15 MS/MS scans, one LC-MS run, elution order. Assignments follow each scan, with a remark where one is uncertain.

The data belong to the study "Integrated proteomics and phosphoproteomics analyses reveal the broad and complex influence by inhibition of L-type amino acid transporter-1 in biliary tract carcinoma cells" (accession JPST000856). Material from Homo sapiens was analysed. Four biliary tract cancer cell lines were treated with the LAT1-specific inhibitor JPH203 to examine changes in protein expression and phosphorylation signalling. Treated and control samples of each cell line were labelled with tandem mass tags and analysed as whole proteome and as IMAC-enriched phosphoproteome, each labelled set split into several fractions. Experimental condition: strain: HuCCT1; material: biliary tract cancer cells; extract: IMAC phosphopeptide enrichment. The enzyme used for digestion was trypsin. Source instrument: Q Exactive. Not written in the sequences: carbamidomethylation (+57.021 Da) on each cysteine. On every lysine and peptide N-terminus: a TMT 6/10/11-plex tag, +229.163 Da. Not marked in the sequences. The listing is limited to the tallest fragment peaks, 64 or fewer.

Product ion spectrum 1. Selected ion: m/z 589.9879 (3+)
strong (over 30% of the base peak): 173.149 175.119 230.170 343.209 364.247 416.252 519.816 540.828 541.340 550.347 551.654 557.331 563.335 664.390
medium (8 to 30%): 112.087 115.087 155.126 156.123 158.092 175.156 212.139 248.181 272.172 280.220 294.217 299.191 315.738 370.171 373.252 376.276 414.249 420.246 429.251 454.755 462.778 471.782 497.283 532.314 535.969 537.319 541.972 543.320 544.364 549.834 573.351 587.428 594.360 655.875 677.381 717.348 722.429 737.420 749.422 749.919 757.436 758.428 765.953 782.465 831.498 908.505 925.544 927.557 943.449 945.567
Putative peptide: KEDSLRGT(+79.97)PAR
Chance of being right: 0.95
Calculated mass: 1766.9446 Da | Bonds covered: 5 of 10 | Protein's organism: Homo sapiens
Peak annotations:
y1: 175.12
y3: 343.21
b1: 587.43
b1++: 294.22
b3: 831.50
b3++: 416.25
b6++: 594.36
y1-NH3: 158.09
y8-H3PO4++: 420.25
b8-H3PO4++: 664.39
precursor-H3PO4+++: 557.33
internal SLRG: 414.25
imm(R-NH3): 112.09
tag ion: 230.17

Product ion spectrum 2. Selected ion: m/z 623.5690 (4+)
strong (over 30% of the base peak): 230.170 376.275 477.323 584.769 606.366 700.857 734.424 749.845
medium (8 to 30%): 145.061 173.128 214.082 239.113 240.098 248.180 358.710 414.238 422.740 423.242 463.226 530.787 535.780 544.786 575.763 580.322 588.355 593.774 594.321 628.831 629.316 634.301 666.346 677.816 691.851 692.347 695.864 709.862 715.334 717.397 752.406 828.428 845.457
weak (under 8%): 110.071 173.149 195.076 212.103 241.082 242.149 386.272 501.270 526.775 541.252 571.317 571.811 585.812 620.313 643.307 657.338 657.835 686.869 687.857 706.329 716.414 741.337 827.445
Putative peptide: RRS(+79.97)TDSSSVSGSLQQETK
Chance of being right: 0.55
Alternatives: RRST(+79.97)DSSSVSGSLQQETK, probability 0.25; RRSTDSS(+79.97)SVSGSLQQETK, probability 0.10; RRSTDS(+79.97)SSVSGSLQQETK, probability 0.05
Same sequence; the site is what is uncertain.
Protein's organism: Homo sapiens
Peak annotations, taking the likeliest candidate:
y1: 376.28
y2: 477.32
y3: 606.37
y4: 734.42
b1: 386.27
b5++: 463.23
b8++: 593.77
b9++: 643.31
b11++: 715.33
y3-H2O: 588.36
y4-H2O: 716.41
y4-NH3: 717.40
y4-H2O++: 358.71
y5-NH3: 845.46
y5-H2O++: 422.74
b3-NH3: 692.35
b5-H3PO4++: 414.24
b7-H3PO4++: 501.27
b7-H2O++: 541.25
b8-H3PO4++: 544.79
b8-H2O++: 584.77
b9-H3PO4++: 594.32
b9-H2O++: 634.30
b10-H2O++: 677.82
b11-H3PO4++: 666.35
b11-H2O++: 706.33
b12-H3PO4++: 709.86
b12-H2O++: 749.85
internal SG: 145.06
internal LQ: 242.15
tag ion: 230.17

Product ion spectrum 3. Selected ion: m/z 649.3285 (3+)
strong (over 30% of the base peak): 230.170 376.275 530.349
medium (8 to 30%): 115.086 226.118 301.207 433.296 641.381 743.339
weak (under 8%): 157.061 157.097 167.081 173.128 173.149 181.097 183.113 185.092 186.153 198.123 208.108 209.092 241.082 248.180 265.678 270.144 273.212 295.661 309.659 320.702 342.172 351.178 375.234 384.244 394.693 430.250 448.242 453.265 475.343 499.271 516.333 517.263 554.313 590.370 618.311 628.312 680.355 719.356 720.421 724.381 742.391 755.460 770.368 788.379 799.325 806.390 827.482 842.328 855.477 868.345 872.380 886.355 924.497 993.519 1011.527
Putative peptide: AM(+15.99)S(+79.97)TTSISSPQPGK
Chance of being right: 0.90
Alternatives: AM(+15.99)ST(+79.97)TSISSPQPGK, probability 0.10
Same sequence; the site is what is uncertain.
Calculated mass: 1944.9633 Da | Bonds covered: 6 of 13 | Protein's organism: Homo sapiens
Peak annotations, taking the likeliest candidate:
y1: 376.28
y2: 433.30
y3: 530.35
y3++: 265.68
y5: 755.46
b1: 301.21
b2: 448.24
y4-NH3: 641.38
b2-CH4SO: 384.24
b3-H3PO4: 517.26
b4-H3PO4: 618.31
b5-H3PO4: 719.36
b5-H2O: 799.33
b6-H3PO4: 806.39
b6-H2O: 886.36
a1: 273.21
internal SP-CO: 157.10
internal SP-H2O: 167.08
internal SP: 185.09
internal PQ-CO: 198.12
internal PQ: 226.12
tag ion: 230.17

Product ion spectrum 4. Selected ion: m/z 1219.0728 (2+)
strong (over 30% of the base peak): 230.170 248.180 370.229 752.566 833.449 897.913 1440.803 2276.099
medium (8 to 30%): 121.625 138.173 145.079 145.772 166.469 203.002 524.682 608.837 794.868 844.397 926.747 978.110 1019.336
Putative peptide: EWPDSQAPVTEIMS(+79.97)RPER
Chance of being right: 0.30
Alternatives: EWPDSQAPVT(+79.97)EIMSRPER, probability 0.15; EWPDS(+79.97)QAPVTEIMSRPER, probability 0.10; anything else, probability 0.45
Same sequence; the site is what is uncertain.
Peak annotations, taking the likeliest candidate:
b5: 844.40
tag ion: 230.17

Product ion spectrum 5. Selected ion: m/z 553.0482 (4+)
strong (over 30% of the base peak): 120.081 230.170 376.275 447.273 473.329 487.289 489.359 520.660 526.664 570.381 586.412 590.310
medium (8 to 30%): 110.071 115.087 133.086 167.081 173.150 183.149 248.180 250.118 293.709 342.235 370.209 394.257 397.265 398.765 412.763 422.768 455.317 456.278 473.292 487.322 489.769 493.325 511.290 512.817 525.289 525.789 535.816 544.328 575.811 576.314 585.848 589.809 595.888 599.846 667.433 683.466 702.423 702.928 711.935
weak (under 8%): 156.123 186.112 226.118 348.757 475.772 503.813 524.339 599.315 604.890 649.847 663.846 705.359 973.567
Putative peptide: KAEGEPQEES(+79.97)PLK
Chance of being right: 0.99
Calculated mass: 2208.1648 Da | Bonds covered: 8 of 12 | Protein's organism: Homo sapiens
Peak annotations:
y1: 376.28
y2: 489.36
y3: 586.41
y3++: 293.71
b3++: 394.26
b4++: 422.77
b5: 973.57
b5++: 487.29
b6++: 535.82
b7++: 599.85
tag ion: 230.17

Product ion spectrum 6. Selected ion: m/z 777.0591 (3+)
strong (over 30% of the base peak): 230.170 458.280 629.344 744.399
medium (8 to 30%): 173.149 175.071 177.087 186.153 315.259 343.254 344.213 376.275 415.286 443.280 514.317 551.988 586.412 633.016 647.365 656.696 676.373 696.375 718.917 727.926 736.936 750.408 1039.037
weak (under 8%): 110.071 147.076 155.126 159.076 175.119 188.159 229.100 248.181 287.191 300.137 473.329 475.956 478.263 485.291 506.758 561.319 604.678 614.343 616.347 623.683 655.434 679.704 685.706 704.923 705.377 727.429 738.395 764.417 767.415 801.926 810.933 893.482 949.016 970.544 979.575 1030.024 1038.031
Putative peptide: GGVADS(+79.97)RELKPMASGASSA
Chance of being right: 0.85
Alternatives: GGVADSRELKPMAS(+79.97)GASSA, probability 0.10
Same sequence; the site is what is uncertain.
Calculated mass: 2328.1551 Da | Bonds covered: 7 of 18 | Protein's organism: Homo sapiens
Peak annotations, taking the likeliest candidate:
y2: 177.09
y13++: 767.42
b1: 287.19
b2: 344.21
b3: 443.28
b4: 514.32
b5: 629.34
y2-H2O: 159.08
y14-H3PO4++: 801.93
b10-H3PO4++: 727.43
b15-H3PO4++: 949.02
a3: 415.29
precursor-H3PO4+++: 744.40
internal PMA: 300.14
tag ion: 230.17

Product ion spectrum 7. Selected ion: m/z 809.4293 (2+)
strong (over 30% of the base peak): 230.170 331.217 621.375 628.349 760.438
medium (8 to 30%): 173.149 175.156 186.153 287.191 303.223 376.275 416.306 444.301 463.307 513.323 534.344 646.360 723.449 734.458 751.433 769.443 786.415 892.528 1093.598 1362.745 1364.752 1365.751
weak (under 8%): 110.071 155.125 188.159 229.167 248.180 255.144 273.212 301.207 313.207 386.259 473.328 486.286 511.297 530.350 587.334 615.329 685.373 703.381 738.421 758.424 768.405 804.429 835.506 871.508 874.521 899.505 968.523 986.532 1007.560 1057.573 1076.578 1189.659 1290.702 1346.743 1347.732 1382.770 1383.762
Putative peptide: TIS(+79.97)DGTISASK
Chance of being right: 0.99
Calculated mass: 1616.8428 Da | Bonds covered: 10 of 10 | Protein's organism: Homo sapiens
Peak annotations:
y1: 376.28
y2: 463.31
y3: 534.34
y4: 621.38
y5: 734.46
y6: 835.51
y7: 892.53
y8: 1007.56
b1: 331.22
b2: 444.30
y7-H2O: 874.52
y9-H3PO4: 1076.58
y10-H3PO4: 1189.66
b3-H3PO4: 513.32
b4-H3PO4: 628.35
b5-H3PO4: 685.37
b6-H3PO4: 786.42
b7-H3PO4: 899.51
b8-H3PO4: 986.53
b9-H3PO4: 1057.57
a1: 303.22
a2: 416.31
precursor-H3PO4++: 760.44
tag ion: 230.17

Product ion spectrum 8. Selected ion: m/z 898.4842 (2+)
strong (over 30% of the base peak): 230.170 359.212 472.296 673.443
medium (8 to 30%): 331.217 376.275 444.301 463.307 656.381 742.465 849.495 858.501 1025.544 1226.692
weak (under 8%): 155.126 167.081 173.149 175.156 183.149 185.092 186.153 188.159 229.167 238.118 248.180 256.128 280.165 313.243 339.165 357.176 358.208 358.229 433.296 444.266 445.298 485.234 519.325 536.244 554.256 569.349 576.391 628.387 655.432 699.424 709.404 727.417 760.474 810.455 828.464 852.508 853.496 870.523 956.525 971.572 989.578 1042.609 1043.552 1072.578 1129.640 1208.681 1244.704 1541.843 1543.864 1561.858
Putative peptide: EIPSATQS(+79.97)PISK
Chance of being right: 0.99
Calculated mass: 1794.9534 Da | Bonds covered: 11 of 11 | Protein's organism: Homo sapiens
Peak annotations:
y1: 376.28
y2: 463.31
y3: 576.39
y4: 673.44
b1: 359.21
b2: 472.30
b3: 569.35
b4: 656.38
b5: 727.42
b6: 828.46
b7: 956.53
y2-H2O: 445.30
y4-H2O: 655.43
y5-H3PO4: 742.47
y6-H3PO4: 870.52
y7-H3PO4: 971.57
y8-H3PO4: 1042.61
y9-H3PO4: 1129.64
y10-H3PO4: 1226.69
b5-H2O: 709.40
b6-H2O: 810.46
b8-H3PO4: 1025.54
a1: 331.22
a2: 444.30
a4: 628.39
a5: 699.42
precursor-H3PO4++: 849.50
internal PS-H2O: 167.08
internal PS: 185.09
internal PSA-H2O: 238.12
internal PSA: 256.13
internal PSAT: 357.18
internal PSATQ: 485.23
tag ion: 230.17

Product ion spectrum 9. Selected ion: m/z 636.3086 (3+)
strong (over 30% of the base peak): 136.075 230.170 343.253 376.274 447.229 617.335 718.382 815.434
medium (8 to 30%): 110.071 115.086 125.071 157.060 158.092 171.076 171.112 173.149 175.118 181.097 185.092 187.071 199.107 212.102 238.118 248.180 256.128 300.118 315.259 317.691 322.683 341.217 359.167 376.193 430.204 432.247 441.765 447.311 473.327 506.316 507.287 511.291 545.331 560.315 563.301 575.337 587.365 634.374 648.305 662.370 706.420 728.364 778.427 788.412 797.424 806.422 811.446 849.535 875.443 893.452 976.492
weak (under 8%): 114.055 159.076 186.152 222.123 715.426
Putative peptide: LYS(+79.97)SGSSTPTGLAGGSR
Chance of being right: 0.65
Alternatives: LYSS(+79.97)GSSTPTGLAGGSR, probability 0.15; LYSSGS(+79.97)STPTGLAGGSR, probability 0.10; LYSSGSST(+79.97)PTGLAGGSR, probability 0.05
Same sequence; the site is what is uncertain.
Protein's organism: Homo sapiens
Peak annotations, taking the likeliest candidate:
y1: 175.12
y4: 376.19
y5: 447.23
y6: 560.32
y7: 617.34
y8: 718.38
y9: 815.43
b1: 343.25
b2: 506.32
y1-NH3: 158.09
y4-NH3: 359.17
y5-NH3: 430.20
y9-H2O: 797.42
b3-H3PO4: 575.34
b4-H3PO4: 662.37
b6-H3PO4: 806.42
b7-H3PO4: 893.45
a1: 315.26
internal TG: 159.08
internal GL: 171.11
internal TP-H2O: 181.10
internal TP: 199.11
internal PTG-H2O: 238.12
internal PTG: 256.13
imm(Y): 136.08
tag ion: 230.17

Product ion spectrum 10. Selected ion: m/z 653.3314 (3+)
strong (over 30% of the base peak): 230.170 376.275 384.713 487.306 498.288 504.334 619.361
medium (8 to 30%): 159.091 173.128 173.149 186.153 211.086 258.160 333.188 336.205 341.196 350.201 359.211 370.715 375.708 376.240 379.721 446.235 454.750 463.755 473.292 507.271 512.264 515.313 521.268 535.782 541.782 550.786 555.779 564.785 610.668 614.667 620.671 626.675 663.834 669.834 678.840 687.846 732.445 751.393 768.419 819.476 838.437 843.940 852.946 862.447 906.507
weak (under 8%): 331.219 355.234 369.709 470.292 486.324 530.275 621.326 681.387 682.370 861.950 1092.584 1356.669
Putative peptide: ERPSS(+79.97)WSSLDQK
Chance of being right: 0.70
Alternatives: ERPS(+79.97)SWSSLDQK, probability 0.25
Same sequence; the site is what is uncertain.
Protein's organism: Homo sapiens
Peak annotations, taking the likeliest candidate:
y1: 376.28
y2: 504.33
y3: 619.36
y4: 732.45
y5: 819.48
y6: 906.51
y7: 1092.58
b1: 359.21
b2: 515.31
b2++: 258.16
b4++: 350.20
y2-H2O: 486.32
y2-NH3: 487.31
y11-H3PO4++: 751.39
b2-NH3: 498.29
b4-H2O: 681.39
b4-NH3: 682.37
b4-H2O++: 341.20
b5-H3PO4: 768.42
b5-H3PO4++: 384.71
b7-H3PO4++: 521.27
b8-H3PO4++: 564.79
b9-H3PO4++: 621.33
b10-H3PO4: 1356.67
b10-H3PO4++: 678.84
a1: 331.22
precursor-H3PO4+++: 620.67
imm(W): 159.09
tag ion: 230.17

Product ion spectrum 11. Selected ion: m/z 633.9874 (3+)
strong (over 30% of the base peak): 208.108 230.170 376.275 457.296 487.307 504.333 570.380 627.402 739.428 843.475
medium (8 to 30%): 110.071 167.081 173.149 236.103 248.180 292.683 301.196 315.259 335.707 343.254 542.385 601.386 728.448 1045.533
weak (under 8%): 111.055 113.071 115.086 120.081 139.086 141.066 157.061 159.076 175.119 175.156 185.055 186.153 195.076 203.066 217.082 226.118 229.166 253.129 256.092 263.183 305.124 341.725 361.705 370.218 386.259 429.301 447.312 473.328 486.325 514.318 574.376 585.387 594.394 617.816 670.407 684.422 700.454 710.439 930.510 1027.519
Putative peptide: LNLGTDSDSS(+79.97)PQK
Chance of being right: 0.95
Calculated mass: 1898.9392 Da | Bonds covered: 11 of 12 | Protein's organism: Homo sapiens
Peak annotations:
y1: 376.28
y2: 504.33
y3: 601.39
y3++: 301.20
b1: 343.25
b2: 457.30
b3: 570.38
b4: 627.40
b5: 728.45
b6: 843.48
b7: 930.51
b8: 1045.53
y2-H2O: 486.33
y2-NH3: 487.31
y3-NH3++: 292.68
y4-H3PO4: 670.41
y4-H3PO4++: 335.71
b5-H2O: 710.44
b8-H2O: 1027.52
a1: 315.26
a2: 429.30
a3: 542.39
a5: 700.45
internal GT-H2O: 141.07
internal GT: 159.08
internal DS-H2O: 185.06
internal DS: 203.07
internal TD: 217.08
internal PQ: 226.12
tag ion: 230.17

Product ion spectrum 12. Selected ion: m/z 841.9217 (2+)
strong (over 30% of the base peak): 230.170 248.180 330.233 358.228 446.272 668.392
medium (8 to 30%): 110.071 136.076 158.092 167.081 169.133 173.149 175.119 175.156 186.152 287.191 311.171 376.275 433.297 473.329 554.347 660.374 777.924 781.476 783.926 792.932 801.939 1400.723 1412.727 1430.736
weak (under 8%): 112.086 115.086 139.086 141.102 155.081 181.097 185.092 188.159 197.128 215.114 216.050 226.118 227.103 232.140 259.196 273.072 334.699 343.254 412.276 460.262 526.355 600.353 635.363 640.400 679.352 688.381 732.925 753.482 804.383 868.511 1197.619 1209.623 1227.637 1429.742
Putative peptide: GAPVNISS(+79.97)SDLTGR
Chance of being right: 0.50
Alternatives: GAPVNISSS(+79.97)DLTGR, probability 0.40; GAPVNIS(+79.97)SSDLTGR, probability 0.05
Same sequence; the site is what is uncertain.
Protein's organism: Homo sapiens
Peak annotations, taking the likeliest candidate:
y1: 175.12
y2: 232.14
y4: 446.27
b1: 287.19
b2: 358.23
b4: 554.35
b5: 668.39
b6: 781.48
b7: 868.51
y1-NH3: 158.09
y2-NH3: 215.11
y8-H3PO4: 804.38
y12-H3PO4: 1227.64
a1: 259.20
a2: 330.23
a4: 526.36
a5: 640.40
a6: 753.48
precursor-H3PO4++: 792.93
internal PVN: 311.17
imm(R-NH3): 112.09
tag ion: 230.17

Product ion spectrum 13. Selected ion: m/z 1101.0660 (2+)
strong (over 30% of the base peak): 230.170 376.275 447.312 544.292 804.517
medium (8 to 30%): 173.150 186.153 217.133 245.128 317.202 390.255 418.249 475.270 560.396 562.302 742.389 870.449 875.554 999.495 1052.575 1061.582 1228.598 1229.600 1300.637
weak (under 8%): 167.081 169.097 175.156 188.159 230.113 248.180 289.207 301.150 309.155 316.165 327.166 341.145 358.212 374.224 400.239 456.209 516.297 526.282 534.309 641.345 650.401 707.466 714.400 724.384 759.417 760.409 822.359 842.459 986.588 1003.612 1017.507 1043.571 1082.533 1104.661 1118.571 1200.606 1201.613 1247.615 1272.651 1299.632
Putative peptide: STGSPT(+79.97)QETQAPFIAK
Chance of being right: 0.60
Alternatives: STGS(+79.97)PTQETQAPFIAK, probability 0.35
Same sequence; the site is what is uncertain.
Protein's organism: Homo sapiens
Peak annotations, taking the likeliest candidate:
y1: 376.28
y2: 447.31
y3: 560.40
y4: 707.47
y5: 804.52
y6: 875.55
y7: 1003.61
y8: 1104.66
b1: 317.20
b2: 418.25
b3: 475.27
b4: 562.30
y7-NH3: 986.59
b2-H2O: 400.24
b4-H2O: 544.29
b5-H2O: 641.35
b6-H3PO4: 742.39
b6-H2O: 822.36
b7-H3PO4: 870.45
b8-H3PO4: 999.50
b10-H3PO4: 1228.60
b11-H3PO4: 1299.63
a1: 289.21
a2: 390.26
a4: 534.31
internal AP: 169.10
internal PF-CO: 217.13
internal TQ: 230.11
internal PF: 245.13
internal TQA: 301.15
internal APF: 316.17
internal PFI: 358.21
tag ion: 230.17
b10-H3PO4 iso1: 1229.60
b11-H3PO4 iso1: 1300.64

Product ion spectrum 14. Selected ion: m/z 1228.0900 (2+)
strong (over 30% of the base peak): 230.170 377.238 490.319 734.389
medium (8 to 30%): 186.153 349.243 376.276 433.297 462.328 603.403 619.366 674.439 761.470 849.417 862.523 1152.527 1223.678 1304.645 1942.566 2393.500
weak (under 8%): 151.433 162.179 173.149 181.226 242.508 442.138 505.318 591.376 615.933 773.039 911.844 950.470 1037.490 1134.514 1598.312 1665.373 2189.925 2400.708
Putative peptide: FLEDDTSDPT(+79.97)YTSALGGK
Chance of being right: 0.55
Alternatives: FLEDDTSDPTY(+79.97)TSALGGK, probability 0.30; FLEDDTS(+79.97)DPTYTSALGGK, probability 0.05
Same sequence; the site is what is uncertain.
Protein's organism: Homo sapiens
Peak annotations, taking the likeliest candidate:
y1: 376.28
y2: 433.30
y4: 603.40
y5: 674.44
y6: 761.47
y7: 862.52
b1: 377.24
b2: 490.32
b3: 619.37
b4: 734.39
b5: 849.42
b6: 950.47
b7: 1037.49
b8: 1152.53
b8-H2O: 1134.51
a1: 349.24
a2: 462.33
a3: 591.38
internal PT(+79.97)Y: 442.14
tag ion: 230.17

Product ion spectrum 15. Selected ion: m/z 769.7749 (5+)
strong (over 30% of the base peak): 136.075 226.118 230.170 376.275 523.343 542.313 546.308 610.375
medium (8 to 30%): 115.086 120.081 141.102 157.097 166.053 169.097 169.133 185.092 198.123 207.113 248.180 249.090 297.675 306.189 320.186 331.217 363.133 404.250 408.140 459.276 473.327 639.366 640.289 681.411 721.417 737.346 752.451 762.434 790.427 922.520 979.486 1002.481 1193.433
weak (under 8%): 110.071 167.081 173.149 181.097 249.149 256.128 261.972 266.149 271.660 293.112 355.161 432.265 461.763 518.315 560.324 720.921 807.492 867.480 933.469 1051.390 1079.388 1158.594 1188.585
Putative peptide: TQT(+79.97)PPVSPAPQPTEERLPSS(+79.97)PVYEDAASFK
Chance of being right: 0.50
Alternatives: TQT(+79.97)PPVSPAPQPTEERLPSSPVY(+79.97)EDAASFK, probability 0.15; TQT(+79.97)PPVSPAPQPTEERLPS(+79.97)SPVYEDAASFK, probability 0.10; TQT(+79.97)PPVSPAPQPT(+79.97)EERLPSSPVYEDAASFK, probability 0.10
Same sequence; the site is what is uncertain.
Protein's organism: Homo sapiens
Peak annotations, taking the likeliest candidate:
y1: 376.28
y2: 523.34
y3: 610.38
y4: 681.41
y5: 752.45
y6: 867.48
b1: 331.22
b2: 459.28
b3: 640.29
b4: 737.35
b6: 933.47
b9: 1188.59
y7-NH3: 979.49
b3-H3PO4: 542.31
b4-H3PO4: 639.37
b7-H3PO4: 922.52
b7-H2O: 1002.48
internal PA-CO: 141.10
internal SP-CO: 157.10
internal SP-H2O: 167.08
internal PA: 169.10
internal SP: 185.09
internal PQ-CO: 198.12
internal PQ: 226.12
internal SPA: 256.13
internal PAP: 266.15
internal YE: 293.11
internal YED: 408.14
imm(F): 120.08
imm(Y): 136.08
tag ion: 230.17